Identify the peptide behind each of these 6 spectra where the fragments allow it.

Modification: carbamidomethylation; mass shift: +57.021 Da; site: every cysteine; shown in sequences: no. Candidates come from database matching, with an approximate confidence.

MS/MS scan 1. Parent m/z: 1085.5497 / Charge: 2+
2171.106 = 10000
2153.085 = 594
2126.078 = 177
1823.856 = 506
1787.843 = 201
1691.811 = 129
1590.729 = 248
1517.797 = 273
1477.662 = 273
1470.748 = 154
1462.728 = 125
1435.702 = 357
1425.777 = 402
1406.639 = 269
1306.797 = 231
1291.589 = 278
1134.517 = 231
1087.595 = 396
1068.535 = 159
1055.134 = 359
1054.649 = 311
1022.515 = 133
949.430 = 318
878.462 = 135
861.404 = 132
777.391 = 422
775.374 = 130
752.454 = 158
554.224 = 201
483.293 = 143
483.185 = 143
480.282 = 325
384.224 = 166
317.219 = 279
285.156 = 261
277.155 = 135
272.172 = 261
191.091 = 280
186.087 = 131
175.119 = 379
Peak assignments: 317.219 y3+, 480.282 y4+, 1517.797 y15+
Candidate sequences: {"FAFTADRPTGNEGLAAAYGLK": "60%", "EPYLIGRLCGNASERAAHR": "15%"}

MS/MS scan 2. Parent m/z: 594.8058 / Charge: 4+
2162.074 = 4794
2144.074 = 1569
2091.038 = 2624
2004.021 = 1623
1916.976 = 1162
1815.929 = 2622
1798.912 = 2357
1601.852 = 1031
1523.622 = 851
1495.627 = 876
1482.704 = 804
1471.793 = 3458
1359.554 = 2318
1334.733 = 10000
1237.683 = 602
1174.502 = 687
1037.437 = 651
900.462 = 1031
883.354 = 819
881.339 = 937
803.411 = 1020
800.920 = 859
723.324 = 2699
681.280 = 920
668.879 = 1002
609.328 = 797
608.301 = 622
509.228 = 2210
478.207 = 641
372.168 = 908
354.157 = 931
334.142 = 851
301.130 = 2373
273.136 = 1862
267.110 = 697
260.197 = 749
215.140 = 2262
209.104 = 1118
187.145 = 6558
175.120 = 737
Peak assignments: 175.120 y1+, 187.145 a2+, 215.140 b2+, 267.110 internal EH, 800.920 y16++, 1237.683 y13+, 1334.733 y14+, 1471.793 y15+, 1798.912 y18-NH3+, 1815.929 y18+, 1916.976 y19+, 2004.021 y20+, 2091.038 y21+, 2144.074 y22-H2O+, 2162.074 y22+
Candidate sequences: {"TLASSTSQEHPGAAAAAQRPTAPR": "90%"}
Modifications: none
Bond coverage: 10 of 23
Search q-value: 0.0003
Species: Streptomyces rimosus
Order not fixed by the main ion series: T1-L2, S7-Q8, G12-P23

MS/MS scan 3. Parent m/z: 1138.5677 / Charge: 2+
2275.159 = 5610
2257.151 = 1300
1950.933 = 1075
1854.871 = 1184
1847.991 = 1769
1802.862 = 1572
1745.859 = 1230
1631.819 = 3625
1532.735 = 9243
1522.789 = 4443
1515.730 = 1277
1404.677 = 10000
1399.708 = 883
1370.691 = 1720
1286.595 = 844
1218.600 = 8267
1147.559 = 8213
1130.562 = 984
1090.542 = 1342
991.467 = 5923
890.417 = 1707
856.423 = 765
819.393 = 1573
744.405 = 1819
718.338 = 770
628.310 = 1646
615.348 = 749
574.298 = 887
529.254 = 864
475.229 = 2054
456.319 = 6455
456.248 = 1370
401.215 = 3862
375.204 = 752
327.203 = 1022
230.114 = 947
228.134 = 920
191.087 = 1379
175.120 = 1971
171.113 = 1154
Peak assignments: 171.113 b2+, 175.120 y1+, 228.134 internal VQ, 327.203 b4+, 401.215 y3+, 628.310 b7-NH3+, 718.338 y6+, 744.405 b8+, 819.393 y7+, 890.417 y8+, 991.467 y9+, 1090.542 y10+, 1147.559 y11+, 1218.600 y12+, 1404.677 y13+, 1532.735 y14+, 1631.819 y15+, 1745.859 y16+, 1802.862 y17+
Candidate sequences: {"AVVGFGNVQWAGVTATSTEPER": "99%"}
Modifications: none
Bond coverage: 16 of 21
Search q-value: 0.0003
Species: Streptomyces rimosus
Order not fixed by the main ion series: A1-V2, V3-G4, S17-E19, P20-E21

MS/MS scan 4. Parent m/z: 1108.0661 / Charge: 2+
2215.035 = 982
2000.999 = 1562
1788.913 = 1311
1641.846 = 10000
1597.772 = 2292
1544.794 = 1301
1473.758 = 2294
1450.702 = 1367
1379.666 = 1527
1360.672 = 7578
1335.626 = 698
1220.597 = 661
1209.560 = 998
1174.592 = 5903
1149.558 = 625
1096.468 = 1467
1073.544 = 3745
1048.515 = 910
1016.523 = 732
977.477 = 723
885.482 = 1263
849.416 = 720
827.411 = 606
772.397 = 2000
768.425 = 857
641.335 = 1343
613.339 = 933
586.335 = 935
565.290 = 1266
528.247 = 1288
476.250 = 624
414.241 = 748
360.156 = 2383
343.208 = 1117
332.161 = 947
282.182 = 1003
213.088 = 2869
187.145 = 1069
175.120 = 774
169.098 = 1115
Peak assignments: 169.098 internal PA, 175.120 y1+, 187.145 a2+, 213.088 internal PD, 282.182 internal PAL, 343.208 y3+, 360.156 internal PDF, 528.247 internal PDFPA, 586.335 y6+, 641.335 internal PDFPAL, 772.397 y8+, 885.482 y9+, 1016.523 y10+, 1073.544 y11+, 1174.592 y12+, 1360.672 y13+, 1473.758 y14+, 1544.794 y15+, 1641.846 y16+, 1788.913 y17+, 2000.999 y19+
Candidate sequences: {"TLPDFPALWTGMLGEATAPAR": "99%"}
Modifications: none
Bond coverage: 14 of 20
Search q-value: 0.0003
Species: Streptomyces rimosus
Order not fixed by the main ion series: T1-L2, P3-D4, G14-E15, A16-A18, P19-A20

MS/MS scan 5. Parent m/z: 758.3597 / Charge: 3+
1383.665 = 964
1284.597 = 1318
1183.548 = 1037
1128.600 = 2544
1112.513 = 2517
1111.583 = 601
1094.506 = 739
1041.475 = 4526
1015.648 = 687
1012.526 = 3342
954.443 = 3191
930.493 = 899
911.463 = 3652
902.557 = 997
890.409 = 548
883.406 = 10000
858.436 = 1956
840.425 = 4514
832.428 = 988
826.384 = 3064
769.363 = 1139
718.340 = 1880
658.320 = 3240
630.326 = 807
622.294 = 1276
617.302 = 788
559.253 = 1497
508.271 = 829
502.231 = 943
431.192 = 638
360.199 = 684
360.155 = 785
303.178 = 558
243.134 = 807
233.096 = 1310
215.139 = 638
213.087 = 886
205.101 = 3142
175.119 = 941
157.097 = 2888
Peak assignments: 157.097 internal GV, 175.119 y1+, 205.101 a2+, 213.087 internal PD, 233.096 b2+, 303.178 y2+, 360.155 internal PDF, 360.199 y3+, 431.192 internal PDFA, 502.231 internal PDFAA, 559.253 internal PDFAAG, 622.294 y5+, 769.363 y6+, 826.384 y7+, 883.406 y8+, 890.409 b9+, 954.443 y9+, 1041.475 y10+, 1094.506 y11-H2O+, 1112.513 y11+, 1183.548 y12+, 1284.597 y13+, 1383.665 y14+
Candidate sequences: {"TMPDFAAGVVTAASAGGFDFGQR": "99%"}
Modifications: none
Bond coverage: 14 of 22
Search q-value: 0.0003
Species: Streptomyces rimosus
Order not fixed by the main ion series: T1-M2, P3-V9, D19-F20

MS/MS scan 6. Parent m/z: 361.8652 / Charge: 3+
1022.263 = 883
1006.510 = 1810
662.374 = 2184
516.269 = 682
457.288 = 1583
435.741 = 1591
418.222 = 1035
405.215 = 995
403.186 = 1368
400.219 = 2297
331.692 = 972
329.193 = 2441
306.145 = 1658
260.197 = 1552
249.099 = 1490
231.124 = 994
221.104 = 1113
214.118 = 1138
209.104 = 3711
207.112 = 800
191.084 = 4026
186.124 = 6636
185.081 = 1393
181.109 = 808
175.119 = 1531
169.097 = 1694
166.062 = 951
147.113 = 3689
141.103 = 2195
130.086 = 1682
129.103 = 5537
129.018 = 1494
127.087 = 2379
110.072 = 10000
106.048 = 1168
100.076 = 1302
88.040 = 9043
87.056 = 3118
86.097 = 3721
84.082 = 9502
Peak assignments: 84.082 imm K-NH3, 86.097 imm L/I, 87.056 a1+, 110.072 imm H, 129.103 y1-H2O+, 130.086 y1-NH3+, 147.113 y1+, 186.124 a2+, 214.118 b2+, 260.197 y2+, 331.692 y6++, 400.219 y7++, 403.186 internal AHGH, 435.741 y8++, 662.374 y6+
Candidate sequences: {"NVAHGHAHIK": "99%"}
Modifications: none
Bond coverage: 5 of 9
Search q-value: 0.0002
Species: Streptomyces rimosus
Order not fixed by the main ion series: N1-V2, G5-H8

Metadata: The analysed material came from Streptomyces rimosus subsp. rimosus. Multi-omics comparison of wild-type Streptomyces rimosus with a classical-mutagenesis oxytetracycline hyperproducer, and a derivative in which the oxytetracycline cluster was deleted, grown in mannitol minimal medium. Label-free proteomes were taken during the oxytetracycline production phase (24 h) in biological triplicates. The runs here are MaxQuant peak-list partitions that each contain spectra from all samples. Proteolysis was carried out with trypsin. Recorded on Q Exactive HF. The peak lists were processed by MaxQuant, which moves fragments of known charge to their 1+ m/z.